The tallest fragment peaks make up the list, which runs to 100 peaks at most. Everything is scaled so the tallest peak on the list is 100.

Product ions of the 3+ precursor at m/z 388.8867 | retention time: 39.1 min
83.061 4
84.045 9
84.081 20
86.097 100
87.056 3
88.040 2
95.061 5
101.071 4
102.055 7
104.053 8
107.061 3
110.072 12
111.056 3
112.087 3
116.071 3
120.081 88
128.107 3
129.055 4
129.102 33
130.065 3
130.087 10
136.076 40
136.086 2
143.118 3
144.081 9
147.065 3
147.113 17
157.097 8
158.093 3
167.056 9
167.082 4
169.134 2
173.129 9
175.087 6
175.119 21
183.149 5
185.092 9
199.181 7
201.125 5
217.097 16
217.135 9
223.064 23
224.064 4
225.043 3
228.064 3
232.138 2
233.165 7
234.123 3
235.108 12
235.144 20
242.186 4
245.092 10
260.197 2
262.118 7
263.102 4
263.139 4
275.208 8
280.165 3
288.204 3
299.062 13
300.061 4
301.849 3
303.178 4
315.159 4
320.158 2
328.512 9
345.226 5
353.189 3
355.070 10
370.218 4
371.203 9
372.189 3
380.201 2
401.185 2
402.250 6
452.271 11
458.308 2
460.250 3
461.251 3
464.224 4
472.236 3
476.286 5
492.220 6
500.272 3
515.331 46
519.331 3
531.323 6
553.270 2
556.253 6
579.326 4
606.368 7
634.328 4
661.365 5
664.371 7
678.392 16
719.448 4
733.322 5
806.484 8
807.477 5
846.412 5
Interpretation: FNPSISMIKK (confidence 0.99)
Elemental formula: C53H89N13O14S
Calculated monoisotopic mass: 1163.6373 Da
Intensity explained: 39%
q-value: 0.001
Stretches of unproven order: F1-N2, M7-I8
Peak identities:
84.081,immonium K-NH3
86.097,immonium L/I
87.056,immonium N
104.053,immonium M
120.081,immonium F
129.102,y1-H2O
130.087,y1-NH3
147.113,y1
234.123,a2
245.092,b2-NH3
262.118,b2
275.208,y2
301.849,y8 3+
452.271,y8 2+
519.331,y4
606.368,y5
719.448,y6
806.484,y7

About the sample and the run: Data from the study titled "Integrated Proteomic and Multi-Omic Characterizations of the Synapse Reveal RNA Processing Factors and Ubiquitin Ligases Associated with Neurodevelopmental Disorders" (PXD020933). The study covers Homo sapiens and Mus musculus. The sample: strain: hiPSC-derived induced neurons; material: induced neurons; time: 3 weeks; extract: postsynaptic density fraction. The enzyme used for digestion was trypsin. The instrument in this experiment was Q Exactive; ions were fragmented by HCD.